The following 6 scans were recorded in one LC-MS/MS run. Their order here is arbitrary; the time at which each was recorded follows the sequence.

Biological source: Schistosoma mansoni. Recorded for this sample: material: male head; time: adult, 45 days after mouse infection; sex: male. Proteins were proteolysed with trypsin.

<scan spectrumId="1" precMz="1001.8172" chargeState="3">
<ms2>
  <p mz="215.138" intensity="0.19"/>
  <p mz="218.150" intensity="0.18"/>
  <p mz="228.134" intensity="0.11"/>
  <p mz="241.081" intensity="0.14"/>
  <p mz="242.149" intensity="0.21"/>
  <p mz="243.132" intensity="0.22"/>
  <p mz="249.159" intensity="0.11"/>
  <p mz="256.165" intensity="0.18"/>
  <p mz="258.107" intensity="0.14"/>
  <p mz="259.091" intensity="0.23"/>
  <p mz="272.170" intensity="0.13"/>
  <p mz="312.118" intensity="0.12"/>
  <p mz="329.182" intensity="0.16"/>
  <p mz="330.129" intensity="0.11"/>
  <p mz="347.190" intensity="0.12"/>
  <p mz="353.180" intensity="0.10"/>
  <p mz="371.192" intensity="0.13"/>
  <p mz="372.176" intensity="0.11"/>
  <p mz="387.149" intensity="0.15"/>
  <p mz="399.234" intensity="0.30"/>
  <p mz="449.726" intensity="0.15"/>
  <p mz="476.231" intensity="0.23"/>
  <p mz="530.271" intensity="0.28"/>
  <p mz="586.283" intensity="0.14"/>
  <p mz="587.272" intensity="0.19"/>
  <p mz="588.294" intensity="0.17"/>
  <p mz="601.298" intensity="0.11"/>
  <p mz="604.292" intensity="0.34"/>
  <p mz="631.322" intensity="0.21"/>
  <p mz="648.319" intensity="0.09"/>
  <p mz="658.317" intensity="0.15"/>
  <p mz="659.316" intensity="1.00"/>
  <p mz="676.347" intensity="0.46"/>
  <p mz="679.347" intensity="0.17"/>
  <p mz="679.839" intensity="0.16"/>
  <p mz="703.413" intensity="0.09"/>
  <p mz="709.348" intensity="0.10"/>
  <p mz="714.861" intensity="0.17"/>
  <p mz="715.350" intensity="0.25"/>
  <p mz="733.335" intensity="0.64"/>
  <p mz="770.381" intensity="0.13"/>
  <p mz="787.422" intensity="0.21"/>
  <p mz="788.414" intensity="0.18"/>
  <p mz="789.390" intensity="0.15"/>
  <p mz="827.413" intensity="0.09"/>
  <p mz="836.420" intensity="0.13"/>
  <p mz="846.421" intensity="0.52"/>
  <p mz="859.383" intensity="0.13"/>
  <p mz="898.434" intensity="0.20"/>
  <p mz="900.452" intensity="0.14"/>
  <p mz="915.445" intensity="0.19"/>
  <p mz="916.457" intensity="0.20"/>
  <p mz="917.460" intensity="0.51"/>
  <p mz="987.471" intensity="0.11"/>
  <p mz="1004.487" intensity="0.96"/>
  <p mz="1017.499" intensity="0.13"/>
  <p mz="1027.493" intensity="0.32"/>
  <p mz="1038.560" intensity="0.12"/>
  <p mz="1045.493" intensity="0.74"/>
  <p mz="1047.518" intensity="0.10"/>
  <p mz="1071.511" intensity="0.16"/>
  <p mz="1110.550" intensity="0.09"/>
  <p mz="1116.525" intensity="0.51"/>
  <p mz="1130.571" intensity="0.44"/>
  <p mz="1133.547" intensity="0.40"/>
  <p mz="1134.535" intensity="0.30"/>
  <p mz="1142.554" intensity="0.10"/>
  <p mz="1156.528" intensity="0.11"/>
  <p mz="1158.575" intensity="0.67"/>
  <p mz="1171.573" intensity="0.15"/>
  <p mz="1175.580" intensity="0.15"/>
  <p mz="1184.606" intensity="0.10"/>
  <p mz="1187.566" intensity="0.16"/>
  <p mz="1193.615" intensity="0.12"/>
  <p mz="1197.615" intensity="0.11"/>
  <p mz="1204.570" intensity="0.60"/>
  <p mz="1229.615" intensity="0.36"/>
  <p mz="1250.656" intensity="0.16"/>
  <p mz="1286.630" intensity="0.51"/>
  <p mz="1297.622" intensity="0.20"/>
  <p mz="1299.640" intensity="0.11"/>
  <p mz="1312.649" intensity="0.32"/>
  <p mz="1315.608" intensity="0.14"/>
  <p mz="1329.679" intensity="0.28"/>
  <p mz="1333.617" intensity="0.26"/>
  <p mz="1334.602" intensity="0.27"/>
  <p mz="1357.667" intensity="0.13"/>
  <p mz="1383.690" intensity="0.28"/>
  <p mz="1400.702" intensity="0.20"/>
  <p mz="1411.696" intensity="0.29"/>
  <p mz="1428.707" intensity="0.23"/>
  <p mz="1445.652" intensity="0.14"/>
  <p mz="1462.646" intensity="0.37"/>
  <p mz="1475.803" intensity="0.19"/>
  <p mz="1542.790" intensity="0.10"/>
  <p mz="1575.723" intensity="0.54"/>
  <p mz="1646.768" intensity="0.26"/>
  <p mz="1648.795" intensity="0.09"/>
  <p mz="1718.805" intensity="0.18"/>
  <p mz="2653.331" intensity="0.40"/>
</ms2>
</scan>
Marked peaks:
- b5, 659.316
- y9, 1004.487
- b8, 1045.493
- b9, 1158.575
- y6, 733.335
- y11, 1204.570
- y14, 1575.723
- y7, 846.421
- y8, 917.460
- y10-NH3, 1116.525
- b10, 1286.630
- y10, 1133.547
- y13, 1462.646
- y5, 604.292
- b8-H2O, 1027.493
- b3, 399.234
- b12-NH3, 1411.696
- b4, 530.271
- a11, 1329.679
- y12, 1333.617
- y15, 1646.768
- b12, 1428.707
- y4, 476.231
- int. EE, 259.091
- int. LE, 243.132
- int. LQ, 242.149
- b6, 787.422
- a5, 631.322
- b7-H2O, 898.434
- b7, 916.457
- int. LE-CO, 215.138
- y5-NH3, 587.272
- y2, 218.150
- int. AAL, 256.165
- b11++, 679.347
- b12++, 714.861
- y3-H2O, 329.182
- y11-NH3, 1187.566
- b7-H2O++, 449.726
- int. EQE, 387.149
- y12-H2O++, 658.317
- b15++, 900.452
- int. EQ, 258.107
- y5-H2O, 586.283
- int. EE-H2O, 241.081
- y13-NH3, 1445.652
- y12-H2O, 1315.608
- int. ELQ, 371.192
- b11, 1357.667
- a8, 1017.499
- b6-NH3, 770.381
- y3, 347.190
- int. EEA-H2O, 312.118
- int. EEA, 330.129
- y9-NH3, 987.471
- int. EEL, 372.176
- int. ELQ-H2O, 353.180
- b14-NH3++, 827.413
Top candidate: RLEMEKEELQAALEEAESALEQEEAK
Chance of being right: 99%
Elution time: 189.0 minutes

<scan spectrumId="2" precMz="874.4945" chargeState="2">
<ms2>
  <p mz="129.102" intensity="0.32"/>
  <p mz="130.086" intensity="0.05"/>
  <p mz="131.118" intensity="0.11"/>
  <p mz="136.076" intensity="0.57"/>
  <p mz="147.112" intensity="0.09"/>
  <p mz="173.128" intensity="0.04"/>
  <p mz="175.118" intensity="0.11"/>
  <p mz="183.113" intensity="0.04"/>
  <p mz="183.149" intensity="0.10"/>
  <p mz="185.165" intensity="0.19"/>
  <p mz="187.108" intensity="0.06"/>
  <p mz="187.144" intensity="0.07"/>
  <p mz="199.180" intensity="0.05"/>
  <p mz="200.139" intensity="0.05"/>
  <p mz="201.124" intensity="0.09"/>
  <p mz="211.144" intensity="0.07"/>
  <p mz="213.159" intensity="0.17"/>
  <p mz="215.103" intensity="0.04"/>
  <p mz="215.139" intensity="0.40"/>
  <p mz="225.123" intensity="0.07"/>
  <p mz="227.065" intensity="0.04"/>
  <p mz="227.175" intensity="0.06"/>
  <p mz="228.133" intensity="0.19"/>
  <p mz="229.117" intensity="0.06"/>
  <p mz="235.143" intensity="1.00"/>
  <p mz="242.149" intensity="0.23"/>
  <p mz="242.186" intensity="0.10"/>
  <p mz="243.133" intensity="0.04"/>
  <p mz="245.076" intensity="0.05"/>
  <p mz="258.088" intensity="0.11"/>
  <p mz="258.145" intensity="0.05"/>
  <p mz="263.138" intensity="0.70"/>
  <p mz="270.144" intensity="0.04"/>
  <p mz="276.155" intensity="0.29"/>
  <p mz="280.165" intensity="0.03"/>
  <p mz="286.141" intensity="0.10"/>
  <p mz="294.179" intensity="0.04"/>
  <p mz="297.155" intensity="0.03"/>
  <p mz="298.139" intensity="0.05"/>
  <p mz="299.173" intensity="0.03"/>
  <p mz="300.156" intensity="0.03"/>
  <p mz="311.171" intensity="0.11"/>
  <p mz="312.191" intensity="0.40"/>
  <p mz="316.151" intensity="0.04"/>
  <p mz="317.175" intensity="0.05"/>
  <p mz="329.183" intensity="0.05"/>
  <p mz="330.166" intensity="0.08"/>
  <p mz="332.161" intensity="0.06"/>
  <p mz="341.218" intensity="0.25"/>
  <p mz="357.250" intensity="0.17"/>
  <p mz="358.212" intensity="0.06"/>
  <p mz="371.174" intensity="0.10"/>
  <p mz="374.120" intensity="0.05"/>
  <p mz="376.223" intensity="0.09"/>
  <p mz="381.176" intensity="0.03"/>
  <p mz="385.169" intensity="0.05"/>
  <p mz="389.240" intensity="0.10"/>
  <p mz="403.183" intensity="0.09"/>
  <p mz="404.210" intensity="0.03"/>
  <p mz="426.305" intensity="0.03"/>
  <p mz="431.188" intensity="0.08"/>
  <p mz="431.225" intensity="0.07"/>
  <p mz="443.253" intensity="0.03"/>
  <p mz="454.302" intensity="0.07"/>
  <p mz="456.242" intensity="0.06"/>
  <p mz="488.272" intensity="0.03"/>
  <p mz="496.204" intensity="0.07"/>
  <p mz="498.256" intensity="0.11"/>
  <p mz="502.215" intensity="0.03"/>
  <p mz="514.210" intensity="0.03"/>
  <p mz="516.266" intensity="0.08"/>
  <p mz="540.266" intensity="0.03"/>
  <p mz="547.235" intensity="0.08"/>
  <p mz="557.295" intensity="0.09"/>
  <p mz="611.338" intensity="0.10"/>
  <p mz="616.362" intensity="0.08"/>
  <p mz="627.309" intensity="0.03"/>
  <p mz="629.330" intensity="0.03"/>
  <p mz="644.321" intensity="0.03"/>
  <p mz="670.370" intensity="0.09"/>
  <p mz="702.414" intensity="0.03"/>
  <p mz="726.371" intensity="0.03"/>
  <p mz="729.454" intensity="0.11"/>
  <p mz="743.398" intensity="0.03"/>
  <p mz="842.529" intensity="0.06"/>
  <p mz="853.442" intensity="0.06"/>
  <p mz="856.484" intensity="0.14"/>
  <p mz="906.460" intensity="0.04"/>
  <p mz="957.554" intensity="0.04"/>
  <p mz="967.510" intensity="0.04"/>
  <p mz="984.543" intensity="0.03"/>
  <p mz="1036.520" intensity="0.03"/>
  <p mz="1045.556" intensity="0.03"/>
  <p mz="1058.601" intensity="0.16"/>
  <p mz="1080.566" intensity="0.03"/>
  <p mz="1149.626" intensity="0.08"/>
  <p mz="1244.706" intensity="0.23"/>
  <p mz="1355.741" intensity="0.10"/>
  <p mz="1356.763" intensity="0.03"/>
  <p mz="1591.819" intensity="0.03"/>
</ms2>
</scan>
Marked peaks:
- a2, 235.143
- b2, 263.138
- imm Y, 136.076
- y2, 276.155
- int. VLQ, 341.218
- y11, 1244.706
- y9, 1058.601
- y6, 729.454
- int. LQS-H2O, 311.171
- y12-NH3, 1355.741
- y3, 389.240
- int. SVTD, 403.183
- b3, 376.223
- y5, 616.362
- int. TDI, 330.166
- int. ILNI, 454.302
- int. DILN, 456.242
- y7, 842.529
- b3-H2O, 358.212
- y2-H2O, 258.145
- int. VTD-H2O, 298.139
- int. LQS, 329.183
- y8, 957.554
- int. VTD, 316.151
- b8, 906.460
Top candidate: YVLQSVTDILNILKE
Chance of being right: 99%
Elution time: 202.9 minutes

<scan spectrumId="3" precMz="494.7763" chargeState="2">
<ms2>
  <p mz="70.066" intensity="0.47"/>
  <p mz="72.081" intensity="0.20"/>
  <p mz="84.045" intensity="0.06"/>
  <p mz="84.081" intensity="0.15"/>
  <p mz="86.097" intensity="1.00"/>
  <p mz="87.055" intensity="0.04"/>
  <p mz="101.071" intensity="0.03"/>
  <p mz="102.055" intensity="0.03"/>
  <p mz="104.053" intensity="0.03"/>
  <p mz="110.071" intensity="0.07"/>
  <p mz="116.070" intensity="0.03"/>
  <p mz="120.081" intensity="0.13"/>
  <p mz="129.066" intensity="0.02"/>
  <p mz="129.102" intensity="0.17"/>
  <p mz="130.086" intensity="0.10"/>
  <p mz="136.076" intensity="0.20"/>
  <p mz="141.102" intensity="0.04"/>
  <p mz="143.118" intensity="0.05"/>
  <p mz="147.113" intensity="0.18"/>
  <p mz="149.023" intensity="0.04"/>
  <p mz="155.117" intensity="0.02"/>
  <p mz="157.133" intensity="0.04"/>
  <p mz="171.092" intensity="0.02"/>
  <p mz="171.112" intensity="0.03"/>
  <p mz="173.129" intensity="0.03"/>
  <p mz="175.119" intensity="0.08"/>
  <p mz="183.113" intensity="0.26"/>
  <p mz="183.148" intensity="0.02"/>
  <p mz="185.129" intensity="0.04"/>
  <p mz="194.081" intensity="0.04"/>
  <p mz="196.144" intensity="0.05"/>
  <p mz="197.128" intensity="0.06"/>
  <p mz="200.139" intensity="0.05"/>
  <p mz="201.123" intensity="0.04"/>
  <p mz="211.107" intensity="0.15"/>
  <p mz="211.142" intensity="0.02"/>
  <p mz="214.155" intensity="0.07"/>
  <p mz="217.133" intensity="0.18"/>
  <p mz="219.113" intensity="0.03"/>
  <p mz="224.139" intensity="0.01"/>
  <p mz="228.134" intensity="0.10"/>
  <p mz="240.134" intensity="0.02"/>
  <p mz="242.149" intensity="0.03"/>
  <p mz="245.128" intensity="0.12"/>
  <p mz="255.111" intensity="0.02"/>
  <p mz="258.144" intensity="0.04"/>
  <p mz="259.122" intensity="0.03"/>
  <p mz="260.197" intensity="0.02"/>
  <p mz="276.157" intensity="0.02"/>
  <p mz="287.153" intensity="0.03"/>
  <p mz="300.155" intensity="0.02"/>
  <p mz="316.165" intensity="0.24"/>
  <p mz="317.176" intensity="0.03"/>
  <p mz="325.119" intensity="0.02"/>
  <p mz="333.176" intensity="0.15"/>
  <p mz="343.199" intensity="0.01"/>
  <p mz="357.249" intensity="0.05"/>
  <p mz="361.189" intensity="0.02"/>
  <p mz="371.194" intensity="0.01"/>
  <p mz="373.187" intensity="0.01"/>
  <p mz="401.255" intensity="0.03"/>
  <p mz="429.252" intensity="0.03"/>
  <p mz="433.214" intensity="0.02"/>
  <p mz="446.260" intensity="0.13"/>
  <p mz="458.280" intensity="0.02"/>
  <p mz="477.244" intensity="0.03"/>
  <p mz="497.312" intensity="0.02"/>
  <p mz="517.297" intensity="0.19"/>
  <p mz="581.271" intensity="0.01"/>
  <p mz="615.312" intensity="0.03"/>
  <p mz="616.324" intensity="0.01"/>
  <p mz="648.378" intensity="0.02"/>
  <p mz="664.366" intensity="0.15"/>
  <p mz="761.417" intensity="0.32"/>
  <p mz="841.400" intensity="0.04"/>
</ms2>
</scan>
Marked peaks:
- imm L/I, 86.097
- imm P, 70.066
- y7, 761.417
- int. PFA, 316.165
- y5, 517.297
- y1, 147.113
- int. PF-CO, 217.133
- y1-H2O, 129.102
- y3, 333.176
- y6, 664.366
- b2-NH3, 211.107
- imm K-NH3, 84.081
- imm F, 120.081
- y4, 446.260
- int. PF, 245.128
- y1-NH3, 130.086
- b2, 228.134
- imm E-H2O, 84.045
- int. LG-CO, 143.118
- a2, 200.139
- imm N, 87.055
- y2-H2O, 258.144
- int. AL, 185.129
- int. AL-CO, 157.133
- imm E, 102.055
- int. LG, 171.112
- int. PFALGE, 615.312
- int. FA, 219.113
- int. ALG, 242.149
- int. PFAL, 429.252
- int. LGE, 300.155
- y2, 276.157
- int. ALGE, 371.194
Top candidate: LNPFALGEK
Chance of being right: 99%
Elution time: 82.7 minutes

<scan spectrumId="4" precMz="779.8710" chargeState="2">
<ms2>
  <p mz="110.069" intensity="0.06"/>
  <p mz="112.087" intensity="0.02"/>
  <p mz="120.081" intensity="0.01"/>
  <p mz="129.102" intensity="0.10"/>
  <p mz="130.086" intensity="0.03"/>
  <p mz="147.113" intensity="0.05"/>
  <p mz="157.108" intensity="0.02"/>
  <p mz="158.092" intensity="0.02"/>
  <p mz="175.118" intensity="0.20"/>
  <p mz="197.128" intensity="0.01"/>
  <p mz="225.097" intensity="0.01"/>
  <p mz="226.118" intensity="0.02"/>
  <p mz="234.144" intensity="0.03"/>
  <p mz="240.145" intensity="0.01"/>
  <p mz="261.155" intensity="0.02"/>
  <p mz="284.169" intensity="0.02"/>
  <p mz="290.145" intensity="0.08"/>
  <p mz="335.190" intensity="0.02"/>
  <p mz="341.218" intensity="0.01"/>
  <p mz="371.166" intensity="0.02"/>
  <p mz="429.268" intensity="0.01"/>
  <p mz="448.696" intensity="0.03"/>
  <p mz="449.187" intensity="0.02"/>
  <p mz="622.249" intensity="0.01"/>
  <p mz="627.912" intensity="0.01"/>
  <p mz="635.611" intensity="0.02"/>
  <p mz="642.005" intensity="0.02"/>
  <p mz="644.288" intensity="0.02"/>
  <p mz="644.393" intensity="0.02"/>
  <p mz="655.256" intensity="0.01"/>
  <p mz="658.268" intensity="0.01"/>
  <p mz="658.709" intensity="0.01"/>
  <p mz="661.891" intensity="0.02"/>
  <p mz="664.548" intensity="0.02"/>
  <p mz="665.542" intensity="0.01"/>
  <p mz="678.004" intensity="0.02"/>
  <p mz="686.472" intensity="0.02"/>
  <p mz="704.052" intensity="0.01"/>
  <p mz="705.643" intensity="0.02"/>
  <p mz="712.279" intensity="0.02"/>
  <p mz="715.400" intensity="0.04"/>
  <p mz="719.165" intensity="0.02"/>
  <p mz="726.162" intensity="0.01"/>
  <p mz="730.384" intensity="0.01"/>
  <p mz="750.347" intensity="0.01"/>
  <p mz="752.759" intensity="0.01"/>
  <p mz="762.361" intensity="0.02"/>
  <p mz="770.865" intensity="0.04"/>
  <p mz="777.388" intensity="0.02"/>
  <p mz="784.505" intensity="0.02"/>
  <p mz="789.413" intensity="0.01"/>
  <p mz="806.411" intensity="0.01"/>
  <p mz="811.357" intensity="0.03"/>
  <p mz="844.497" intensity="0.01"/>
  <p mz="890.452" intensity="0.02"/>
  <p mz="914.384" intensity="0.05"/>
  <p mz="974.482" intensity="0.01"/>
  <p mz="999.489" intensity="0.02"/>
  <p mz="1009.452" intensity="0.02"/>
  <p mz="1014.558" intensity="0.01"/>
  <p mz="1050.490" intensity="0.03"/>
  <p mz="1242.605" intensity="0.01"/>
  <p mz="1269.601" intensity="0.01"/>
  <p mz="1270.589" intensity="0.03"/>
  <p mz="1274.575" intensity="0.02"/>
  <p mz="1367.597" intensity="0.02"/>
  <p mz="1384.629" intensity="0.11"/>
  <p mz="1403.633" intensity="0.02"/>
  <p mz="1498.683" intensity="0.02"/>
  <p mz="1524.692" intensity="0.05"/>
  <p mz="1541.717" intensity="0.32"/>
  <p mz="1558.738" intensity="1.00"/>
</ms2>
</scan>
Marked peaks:
- p, 1558.738
- y1, 175.118
- b12, 1384.629
- y2, 290.145
- imm H, 110.069
- b8, 914.384
- p-H2O++, 770.865
- b8-H2O++, 448.696
- y9, 1050.490
- y1-H2O, 157.108
- b12-NH3, 1367.597
- y1-NH3, 158.092
- imm R-NH3, 112.087
- y8, 890.452
- y11, 1274.575
- b8-NH3++, 449.187
- b9-H2O, 1009.452
- y7, 789.413
- b11, 1269.601
Top candidate: RQSHC[Carbamidomethyl]TGSLLEDR
Chance of being right: 99%
Elution time: 19.7 minutes

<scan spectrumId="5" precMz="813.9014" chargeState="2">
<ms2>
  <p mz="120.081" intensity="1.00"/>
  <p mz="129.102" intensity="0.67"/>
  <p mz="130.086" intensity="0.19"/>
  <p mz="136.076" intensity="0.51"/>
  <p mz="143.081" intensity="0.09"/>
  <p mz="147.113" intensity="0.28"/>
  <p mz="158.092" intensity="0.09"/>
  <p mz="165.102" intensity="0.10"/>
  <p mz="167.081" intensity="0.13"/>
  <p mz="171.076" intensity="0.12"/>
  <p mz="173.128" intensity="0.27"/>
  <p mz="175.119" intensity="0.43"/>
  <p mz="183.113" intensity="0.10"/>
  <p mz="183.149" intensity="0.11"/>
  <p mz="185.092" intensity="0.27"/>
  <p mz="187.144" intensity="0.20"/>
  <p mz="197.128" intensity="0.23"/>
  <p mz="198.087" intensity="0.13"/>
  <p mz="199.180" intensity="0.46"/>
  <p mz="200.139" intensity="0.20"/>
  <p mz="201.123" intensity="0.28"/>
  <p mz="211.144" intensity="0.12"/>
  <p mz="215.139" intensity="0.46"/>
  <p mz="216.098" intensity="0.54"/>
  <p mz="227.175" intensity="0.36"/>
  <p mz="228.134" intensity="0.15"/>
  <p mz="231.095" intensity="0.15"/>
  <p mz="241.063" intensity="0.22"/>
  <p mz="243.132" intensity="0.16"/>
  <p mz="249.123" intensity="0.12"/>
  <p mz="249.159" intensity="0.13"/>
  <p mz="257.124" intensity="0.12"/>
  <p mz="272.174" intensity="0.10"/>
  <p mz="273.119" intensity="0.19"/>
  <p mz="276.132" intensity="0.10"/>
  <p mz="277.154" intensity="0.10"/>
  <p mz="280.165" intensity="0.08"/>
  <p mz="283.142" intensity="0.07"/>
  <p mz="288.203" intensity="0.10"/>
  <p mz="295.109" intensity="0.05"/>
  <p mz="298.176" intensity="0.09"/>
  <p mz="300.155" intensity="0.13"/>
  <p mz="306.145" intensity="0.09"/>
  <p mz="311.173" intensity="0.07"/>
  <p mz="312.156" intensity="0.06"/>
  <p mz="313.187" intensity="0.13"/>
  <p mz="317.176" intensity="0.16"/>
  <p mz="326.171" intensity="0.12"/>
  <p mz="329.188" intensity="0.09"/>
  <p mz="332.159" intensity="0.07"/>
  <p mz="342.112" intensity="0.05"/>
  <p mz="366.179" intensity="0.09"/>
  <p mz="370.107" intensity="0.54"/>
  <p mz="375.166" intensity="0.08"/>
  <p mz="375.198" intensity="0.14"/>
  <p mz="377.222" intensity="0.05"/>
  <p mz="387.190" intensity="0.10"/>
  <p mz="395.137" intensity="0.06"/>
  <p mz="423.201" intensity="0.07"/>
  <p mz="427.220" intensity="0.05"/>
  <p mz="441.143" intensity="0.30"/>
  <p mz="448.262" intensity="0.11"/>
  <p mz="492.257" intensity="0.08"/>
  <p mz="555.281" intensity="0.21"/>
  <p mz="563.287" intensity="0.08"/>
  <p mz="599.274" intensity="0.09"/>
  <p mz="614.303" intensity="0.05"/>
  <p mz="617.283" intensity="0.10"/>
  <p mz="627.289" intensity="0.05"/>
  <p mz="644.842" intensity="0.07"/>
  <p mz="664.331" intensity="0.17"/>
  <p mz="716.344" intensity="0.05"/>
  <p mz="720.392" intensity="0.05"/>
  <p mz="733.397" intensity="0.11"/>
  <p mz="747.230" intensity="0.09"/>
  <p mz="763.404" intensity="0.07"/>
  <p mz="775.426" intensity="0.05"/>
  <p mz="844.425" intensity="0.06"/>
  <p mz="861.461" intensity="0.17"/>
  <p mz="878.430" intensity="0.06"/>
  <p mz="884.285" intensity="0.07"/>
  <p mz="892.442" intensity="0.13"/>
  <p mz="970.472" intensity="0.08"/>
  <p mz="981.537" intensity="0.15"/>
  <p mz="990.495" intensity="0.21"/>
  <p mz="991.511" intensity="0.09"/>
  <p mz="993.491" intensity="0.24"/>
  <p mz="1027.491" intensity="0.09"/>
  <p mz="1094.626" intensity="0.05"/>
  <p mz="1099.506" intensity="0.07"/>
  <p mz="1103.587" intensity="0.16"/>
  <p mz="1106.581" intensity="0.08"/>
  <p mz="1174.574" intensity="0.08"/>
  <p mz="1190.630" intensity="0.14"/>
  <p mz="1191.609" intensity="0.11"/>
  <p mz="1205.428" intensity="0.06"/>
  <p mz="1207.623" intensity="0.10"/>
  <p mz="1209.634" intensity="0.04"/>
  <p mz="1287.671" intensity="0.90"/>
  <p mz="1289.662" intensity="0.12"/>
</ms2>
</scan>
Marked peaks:
- imm F, 120.081
- y1-H2O, 129.102
- b2, 216.098
- y1, 147.113
- y9, 993.491
- y1-NH3, 130.086
- b3, 273.119
- y6, 664.331
- b2-H2O, 198.087
- y8, 892.442
- y4, 448.262
- y11, 1207.623
- b6-NH3, 617.283
- int. TGF, 306.145
- y10, 1106.581
- y5, 563.287
- y7, 763.404
- y3, 377.222
Top candidate: NTGFTLTEVTDAVMK
Chance of being right: 99%
Elution time: 143.9 minutes

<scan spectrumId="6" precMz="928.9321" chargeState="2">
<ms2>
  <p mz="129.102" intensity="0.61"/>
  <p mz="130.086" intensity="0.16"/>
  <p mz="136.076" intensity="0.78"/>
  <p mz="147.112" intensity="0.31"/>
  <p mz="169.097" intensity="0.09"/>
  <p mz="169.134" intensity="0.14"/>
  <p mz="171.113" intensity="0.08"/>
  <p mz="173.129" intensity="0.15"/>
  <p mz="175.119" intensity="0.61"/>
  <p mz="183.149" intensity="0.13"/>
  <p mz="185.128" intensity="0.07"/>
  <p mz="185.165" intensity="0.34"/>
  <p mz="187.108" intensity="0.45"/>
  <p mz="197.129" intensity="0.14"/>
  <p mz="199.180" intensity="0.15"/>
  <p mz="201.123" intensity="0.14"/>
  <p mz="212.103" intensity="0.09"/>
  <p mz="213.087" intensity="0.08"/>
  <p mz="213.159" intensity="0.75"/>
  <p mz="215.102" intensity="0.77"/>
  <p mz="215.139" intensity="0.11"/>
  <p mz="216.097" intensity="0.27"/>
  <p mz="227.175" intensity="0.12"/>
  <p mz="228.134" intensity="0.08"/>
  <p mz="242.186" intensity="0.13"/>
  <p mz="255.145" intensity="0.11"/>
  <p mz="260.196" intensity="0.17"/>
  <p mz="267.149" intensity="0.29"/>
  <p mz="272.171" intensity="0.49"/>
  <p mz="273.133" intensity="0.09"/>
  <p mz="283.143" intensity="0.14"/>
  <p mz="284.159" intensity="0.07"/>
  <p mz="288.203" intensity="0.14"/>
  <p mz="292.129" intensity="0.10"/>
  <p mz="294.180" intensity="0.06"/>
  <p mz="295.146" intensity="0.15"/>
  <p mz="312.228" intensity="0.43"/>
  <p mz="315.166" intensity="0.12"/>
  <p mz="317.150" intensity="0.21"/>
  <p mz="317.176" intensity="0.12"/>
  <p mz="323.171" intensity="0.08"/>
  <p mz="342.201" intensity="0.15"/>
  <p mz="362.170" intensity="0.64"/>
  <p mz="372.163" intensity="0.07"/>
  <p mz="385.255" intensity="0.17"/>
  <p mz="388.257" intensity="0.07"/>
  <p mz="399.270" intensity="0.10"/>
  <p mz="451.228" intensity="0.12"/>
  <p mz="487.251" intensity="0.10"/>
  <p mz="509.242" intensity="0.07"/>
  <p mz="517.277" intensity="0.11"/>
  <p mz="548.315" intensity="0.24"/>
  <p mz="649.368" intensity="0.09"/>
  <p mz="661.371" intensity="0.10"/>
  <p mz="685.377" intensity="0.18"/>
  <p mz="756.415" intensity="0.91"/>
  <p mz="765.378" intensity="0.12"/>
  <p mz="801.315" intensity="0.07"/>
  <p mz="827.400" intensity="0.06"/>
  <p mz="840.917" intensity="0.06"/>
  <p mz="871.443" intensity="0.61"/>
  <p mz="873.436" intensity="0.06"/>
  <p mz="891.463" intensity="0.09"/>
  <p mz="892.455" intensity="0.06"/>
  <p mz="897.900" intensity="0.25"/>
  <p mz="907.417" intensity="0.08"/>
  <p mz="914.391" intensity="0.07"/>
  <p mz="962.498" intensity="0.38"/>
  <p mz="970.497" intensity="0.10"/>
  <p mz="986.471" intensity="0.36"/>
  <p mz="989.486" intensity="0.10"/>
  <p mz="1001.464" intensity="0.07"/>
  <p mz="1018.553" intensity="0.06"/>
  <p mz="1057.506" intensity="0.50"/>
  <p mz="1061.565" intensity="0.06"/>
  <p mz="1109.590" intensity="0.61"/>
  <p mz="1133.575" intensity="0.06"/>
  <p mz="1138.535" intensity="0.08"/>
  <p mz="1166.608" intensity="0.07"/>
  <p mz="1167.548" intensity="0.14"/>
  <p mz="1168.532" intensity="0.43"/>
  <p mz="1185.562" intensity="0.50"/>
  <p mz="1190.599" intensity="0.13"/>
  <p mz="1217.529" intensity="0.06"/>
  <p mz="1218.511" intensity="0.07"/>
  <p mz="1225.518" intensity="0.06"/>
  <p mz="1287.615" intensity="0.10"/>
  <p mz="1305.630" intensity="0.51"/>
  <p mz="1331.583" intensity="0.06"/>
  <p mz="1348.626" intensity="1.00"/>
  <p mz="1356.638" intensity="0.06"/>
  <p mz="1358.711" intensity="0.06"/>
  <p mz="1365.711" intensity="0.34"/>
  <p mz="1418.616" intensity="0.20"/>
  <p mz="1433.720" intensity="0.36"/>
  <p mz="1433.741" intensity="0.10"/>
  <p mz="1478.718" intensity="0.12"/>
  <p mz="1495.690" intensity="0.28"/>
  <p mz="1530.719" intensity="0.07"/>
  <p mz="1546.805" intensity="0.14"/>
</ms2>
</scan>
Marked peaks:
- y11, 1348.626
- y6, 756.415
- imm Y, 136.076
- b2, 215.102
- b3, 362.170
- y7, 871.443
- y1, 175.119
- y9, 1057.506
- y10, 1185.562
- y2, 272.171
- a2, 187.108
- y10-NH3, 1168.532
- y8, 986.471
- int. FF-CO, 267.149
- y12, 1495.690
- y4, 548.315
- y5, 685.377
- y3, 385.255
- int. FF, 295.146
- y10-H2O, 1167.548
- y2-NH3, 255.145
- int. YQ, 292.129
- b4, 509.242
Top candidate: DVFFYQADDAHYIPR
Chance of being right: 99%
Further peaks fit a co-eluting peptide: IVVIKDEVATELC[Carbamidomethyl]GALK (2+), giving y1 147.112, b2 213.159, y2 260.196, b3 312.228, y4 388.257, y6 661.371, y8 891.463, y9 962.498, y10 1061.565, y12 1305.630, y13 1433.720, y14 1546.805
Elution time: 124.4 minutes